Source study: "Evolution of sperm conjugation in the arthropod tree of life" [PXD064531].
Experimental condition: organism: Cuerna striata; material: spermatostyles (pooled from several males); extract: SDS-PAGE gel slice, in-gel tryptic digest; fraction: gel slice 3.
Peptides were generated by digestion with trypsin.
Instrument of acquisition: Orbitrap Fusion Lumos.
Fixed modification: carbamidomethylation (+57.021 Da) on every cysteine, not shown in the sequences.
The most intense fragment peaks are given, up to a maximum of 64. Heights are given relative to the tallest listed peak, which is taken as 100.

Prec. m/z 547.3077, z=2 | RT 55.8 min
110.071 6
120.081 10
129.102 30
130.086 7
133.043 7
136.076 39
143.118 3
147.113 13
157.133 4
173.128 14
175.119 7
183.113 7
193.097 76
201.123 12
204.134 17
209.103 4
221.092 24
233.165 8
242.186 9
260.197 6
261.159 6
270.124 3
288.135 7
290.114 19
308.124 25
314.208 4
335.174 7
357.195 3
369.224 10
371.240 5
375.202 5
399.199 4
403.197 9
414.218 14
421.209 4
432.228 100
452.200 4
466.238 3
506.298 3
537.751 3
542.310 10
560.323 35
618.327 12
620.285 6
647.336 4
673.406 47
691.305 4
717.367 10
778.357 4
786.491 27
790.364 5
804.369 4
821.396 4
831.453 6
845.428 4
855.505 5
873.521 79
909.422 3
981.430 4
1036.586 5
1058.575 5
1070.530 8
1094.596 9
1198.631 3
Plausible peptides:
1. GYSLLKPMGK [99%]
PTMs: none
Chemical formula: C50H84N12O13S
Share of listed intensity explained: 75%
Precursor neutral mass: 1092.601 Da
Assignments: 129.102 = y1-18, 130.086 = y1-17, 136.076 = imm. Y, 147.113 = y1, 173.128 = SL-28 internal, 183.113 = SL-18 internal, 193.097 = a2, 201.123 = SL internal, 204.134 = y2, 221.092 = b2, 242.186 = LK internal, 290.114 = b3-18, 308.124 = b3, 314.208 = SLL internal, 335.174 = y3, 357.195 = KPM internal, 403.197 = b4-18, 414.218 = y4-18, 421.209 = b4, 432.228 = y4, 560.323 = y5, 673.406 = y6, 786.491 = y7, 855.505 = y8-18, 873.521 = y8, 1036.586 = y9